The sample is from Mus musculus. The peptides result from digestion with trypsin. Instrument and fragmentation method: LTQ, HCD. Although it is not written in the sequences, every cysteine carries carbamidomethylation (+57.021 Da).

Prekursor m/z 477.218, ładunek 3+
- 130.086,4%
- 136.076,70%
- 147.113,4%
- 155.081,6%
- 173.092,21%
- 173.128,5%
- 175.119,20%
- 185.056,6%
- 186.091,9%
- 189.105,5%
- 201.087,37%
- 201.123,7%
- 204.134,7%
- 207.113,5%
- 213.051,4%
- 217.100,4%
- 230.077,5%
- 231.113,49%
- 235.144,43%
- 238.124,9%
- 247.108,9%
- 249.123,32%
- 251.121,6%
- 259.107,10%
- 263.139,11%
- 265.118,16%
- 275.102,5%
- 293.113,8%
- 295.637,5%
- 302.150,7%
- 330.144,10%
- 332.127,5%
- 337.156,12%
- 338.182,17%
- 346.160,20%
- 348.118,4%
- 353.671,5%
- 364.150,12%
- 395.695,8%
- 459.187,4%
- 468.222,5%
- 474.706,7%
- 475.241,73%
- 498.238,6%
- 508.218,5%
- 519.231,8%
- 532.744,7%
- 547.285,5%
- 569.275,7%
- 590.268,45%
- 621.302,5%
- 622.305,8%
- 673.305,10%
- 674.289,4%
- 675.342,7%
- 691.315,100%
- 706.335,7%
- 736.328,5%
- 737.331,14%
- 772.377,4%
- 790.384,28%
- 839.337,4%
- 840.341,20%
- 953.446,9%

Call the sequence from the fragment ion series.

The precursor has m/z 477.218 and charge 3+, which gives a neutral mass of 1428.632 Da.

Start at 19.018 (water plus a proton) and follow the y series from the C-terminus:
y1 175.119: +156.101 = R
y2 338.182: +163.063 = Y
y3 475.241: +137.059 = H
y4 590.268: +115.027 = tentatively D
y5 691.315: +101.047 = T
y6 790.384: +99.069 = V
y7 953.446: +163.062 = Y
The gap from the last y ion to the whole peptide (MH+) is 476.19, which corresponds to an unassigned stretch

Sequence with mass gaps: <476.19>YVT<115.027>HYR.

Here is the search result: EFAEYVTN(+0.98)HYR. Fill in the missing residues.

EFAE accounts for the 476.19 gap (calc. 476.191).
N(+0.98) accounts for the 115.027 gap (calc. 115.027).
The peptide's calculated mass is 1428.631 Da.

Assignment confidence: confident
Fragment annotation:
| m/z | ion |
|---|---|
| 175.119 | y1 |
| 338.182 | y2 |
| 475.241 | y3 |
| 238.124 | y3++ |
| 590.268 | y4 |
| 295.637 | y4++ |
| 691.315 | y5 |
| 346.160 | y5++ |
| 790.384 | y6 |
| 395.695 | y6++ |
| 953.446 | y7 |
| 673.305 | y5-H2O |
| 674.289 | y5-NH3 |
| 337.156 | y5-H2O++ |
| 772.377 | y6-H2O |
| 468.222 | y7-H2O++ |
| 532.744 | y8-H2O++ |
| 259.107 | b2-H2O |
| 330.144 | b3-H2O |
| 459.187 | b4-H2O |
| 249.123 | a2 |
| 173.092 | internal AE-CO |
| 173.128 | internal VT-CO |
| 201.087 | internal AE |
| 201.123 | internal VT |
| 235.144 | internal YV-CO |
| 263.139 | internal YV |
| 265.118 | internal EY-CO |
| 275.102 | internal EY-H2O |
| 293.113 | internal EY |
| 364.150 | internal AEY |
| 136.076 | immonium Y |